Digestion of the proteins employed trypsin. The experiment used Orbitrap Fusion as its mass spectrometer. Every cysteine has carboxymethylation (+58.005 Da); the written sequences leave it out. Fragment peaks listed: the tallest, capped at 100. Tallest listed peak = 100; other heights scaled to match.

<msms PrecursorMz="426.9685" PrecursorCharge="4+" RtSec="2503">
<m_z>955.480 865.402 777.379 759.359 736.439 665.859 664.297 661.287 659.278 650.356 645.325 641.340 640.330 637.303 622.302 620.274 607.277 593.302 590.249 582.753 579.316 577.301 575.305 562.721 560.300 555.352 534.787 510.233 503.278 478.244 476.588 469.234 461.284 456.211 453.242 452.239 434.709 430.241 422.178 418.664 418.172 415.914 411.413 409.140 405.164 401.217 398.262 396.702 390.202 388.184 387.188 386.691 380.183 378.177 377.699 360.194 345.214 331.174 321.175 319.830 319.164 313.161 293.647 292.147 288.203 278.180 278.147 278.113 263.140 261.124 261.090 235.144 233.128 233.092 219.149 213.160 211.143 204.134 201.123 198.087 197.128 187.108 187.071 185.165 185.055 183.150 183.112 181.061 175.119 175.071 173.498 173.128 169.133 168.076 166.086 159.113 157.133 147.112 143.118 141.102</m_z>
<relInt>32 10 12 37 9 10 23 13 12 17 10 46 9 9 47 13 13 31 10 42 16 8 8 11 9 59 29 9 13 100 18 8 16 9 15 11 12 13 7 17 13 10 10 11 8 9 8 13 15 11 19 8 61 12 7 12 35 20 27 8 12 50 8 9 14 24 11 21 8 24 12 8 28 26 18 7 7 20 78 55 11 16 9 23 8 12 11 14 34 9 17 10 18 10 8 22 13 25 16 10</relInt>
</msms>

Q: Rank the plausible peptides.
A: YNPYVLPVHCTGKR - 0.99

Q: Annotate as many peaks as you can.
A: 478.244 (y8++); 380.183 (y6++); 622.302 (y5+); 759.359 (y6+); 175.119 (y1+); 955.480 (y8+); 534.787 (y9++); 278.113 (b2+); 476.588 (y12+++); 461.284 (y4+); 620.274 (b5-NH3+); 319.164 (y8+++); 261.090 (b2-NH3+); 360.194 (int(PYV)); 665.859 (y11++); 637.303 (b5+); 469.234 (y8-H2O++)

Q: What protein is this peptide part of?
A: Sodium/potassium-transporting ATPase subunit beta-1 (ATP1B1, P05027), residues 204 to 217; it is shared, with other genes numbering 6.

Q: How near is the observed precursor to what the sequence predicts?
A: Error in ppm: -0.3 (calculated m/z 426.9686).